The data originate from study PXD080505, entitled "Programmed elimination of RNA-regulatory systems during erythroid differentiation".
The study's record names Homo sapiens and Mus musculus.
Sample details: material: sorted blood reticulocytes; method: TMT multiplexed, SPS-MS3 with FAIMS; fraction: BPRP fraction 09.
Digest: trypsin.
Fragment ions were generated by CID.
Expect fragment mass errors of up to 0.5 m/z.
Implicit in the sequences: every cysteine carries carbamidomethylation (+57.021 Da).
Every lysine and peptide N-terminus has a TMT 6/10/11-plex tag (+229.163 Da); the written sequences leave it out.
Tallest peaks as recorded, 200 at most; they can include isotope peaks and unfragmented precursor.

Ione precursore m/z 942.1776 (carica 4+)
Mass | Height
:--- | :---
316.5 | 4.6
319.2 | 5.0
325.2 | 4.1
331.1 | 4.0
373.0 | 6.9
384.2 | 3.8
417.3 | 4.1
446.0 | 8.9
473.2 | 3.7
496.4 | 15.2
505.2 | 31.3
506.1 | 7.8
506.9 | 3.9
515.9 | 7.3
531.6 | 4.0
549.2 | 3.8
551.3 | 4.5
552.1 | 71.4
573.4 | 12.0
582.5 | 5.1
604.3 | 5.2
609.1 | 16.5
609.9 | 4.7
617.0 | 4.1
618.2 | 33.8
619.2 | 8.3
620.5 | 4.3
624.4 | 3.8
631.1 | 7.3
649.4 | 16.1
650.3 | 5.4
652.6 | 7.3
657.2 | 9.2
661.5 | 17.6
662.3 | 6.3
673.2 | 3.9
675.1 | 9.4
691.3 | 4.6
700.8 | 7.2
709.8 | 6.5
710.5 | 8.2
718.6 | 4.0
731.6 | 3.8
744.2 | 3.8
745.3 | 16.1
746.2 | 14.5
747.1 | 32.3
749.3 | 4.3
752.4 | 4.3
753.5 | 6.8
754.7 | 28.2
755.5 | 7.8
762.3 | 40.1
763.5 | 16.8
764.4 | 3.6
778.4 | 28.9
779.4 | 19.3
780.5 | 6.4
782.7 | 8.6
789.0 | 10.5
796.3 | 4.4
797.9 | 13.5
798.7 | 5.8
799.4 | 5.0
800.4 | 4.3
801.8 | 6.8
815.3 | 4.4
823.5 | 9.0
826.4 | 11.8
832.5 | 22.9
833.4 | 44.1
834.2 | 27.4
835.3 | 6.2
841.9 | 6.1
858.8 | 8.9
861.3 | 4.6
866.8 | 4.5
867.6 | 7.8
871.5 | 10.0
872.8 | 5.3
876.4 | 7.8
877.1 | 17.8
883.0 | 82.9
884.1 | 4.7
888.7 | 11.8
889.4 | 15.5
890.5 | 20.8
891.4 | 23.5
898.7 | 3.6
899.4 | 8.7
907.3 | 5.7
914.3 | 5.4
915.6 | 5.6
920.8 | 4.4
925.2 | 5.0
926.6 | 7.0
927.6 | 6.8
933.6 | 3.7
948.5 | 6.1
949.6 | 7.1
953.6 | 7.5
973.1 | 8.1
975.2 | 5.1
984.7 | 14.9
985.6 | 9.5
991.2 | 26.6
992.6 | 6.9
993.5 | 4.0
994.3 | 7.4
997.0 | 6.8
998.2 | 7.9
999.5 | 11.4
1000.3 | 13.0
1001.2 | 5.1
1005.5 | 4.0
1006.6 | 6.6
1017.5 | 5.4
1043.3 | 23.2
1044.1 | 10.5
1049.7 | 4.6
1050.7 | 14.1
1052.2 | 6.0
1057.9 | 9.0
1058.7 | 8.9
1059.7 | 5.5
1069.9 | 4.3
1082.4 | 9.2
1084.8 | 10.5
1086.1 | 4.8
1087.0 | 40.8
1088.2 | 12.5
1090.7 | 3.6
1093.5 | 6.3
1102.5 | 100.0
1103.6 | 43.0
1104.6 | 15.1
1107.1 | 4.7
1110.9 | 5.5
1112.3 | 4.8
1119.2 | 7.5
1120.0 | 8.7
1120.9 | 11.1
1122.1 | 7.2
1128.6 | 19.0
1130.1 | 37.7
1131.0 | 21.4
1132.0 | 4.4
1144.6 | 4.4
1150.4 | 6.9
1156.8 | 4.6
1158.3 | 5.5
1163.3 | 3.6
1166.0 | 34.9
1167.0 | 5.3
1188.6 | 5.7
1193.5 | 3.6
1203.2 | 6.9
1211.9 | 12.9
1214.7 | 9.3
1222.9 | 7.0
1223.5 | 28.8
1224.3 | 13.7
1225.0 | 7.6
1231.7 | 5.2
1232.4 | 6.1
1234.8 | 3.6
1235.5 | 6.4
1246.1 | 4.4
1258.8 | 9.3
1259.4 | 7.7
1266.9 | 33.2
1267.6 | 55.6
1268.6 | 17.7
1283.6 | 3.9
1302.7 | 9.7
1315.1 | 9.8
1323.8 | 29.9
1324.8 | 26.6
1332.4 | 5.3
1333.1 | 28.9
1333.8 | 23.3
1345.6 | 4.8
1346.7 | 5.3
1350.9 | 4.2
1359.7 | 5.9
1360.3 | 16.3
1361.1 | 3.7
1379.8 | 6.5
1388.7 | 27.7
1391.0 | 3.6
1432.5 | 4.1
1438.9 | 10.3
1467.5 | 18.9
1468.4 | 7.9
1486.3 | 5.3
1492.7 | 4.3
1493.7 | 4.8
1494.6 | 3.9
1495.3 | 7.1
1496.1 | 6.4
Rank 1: GCTTLAGTGDASDASSSFAESAFNEPGGLCIGESGR (confidence 99%)
Modified residues: only the fixed ones | Theoretical neutral mass: 3764.6733 Da | Precursor error: +2.1 ppm | Source protein: NHL repeat-containing protein 2 (Nhlrc2, Q8BZW8) | Observed mass: 3764.681 Da | Residues whose order the peaks leave open: G1-T4, T8-A11, S12-D13, F18-A22, N24-E25, G32-R36
Ion assignments: 505.2 = y5, 506.1 = y5+i, 618.2 = y6, 619.2 = y6+i, 649.4 = b4, 650.3 = b4+i, 747.1 = y14(2+), 762.3 = b5, 763.5 = b5+i, 778.4 = y7, 815.3 = b6-H2O, 833.4 = b6, 834.2 = b6+i, 890.5 = y17(2+) or b7, 891.4 = y8, 999.5 = y19(2+), 1005.5 = y10, 1102.5 = y11, 1103.6 = y11+i, 1128.6 = b22-H2O(2+), 1130.1 = y22(2+), 1166.0 = y23(2+), 1266.9 = y25(2+), 1345.6 = y13, 1438.9 = y29(2+)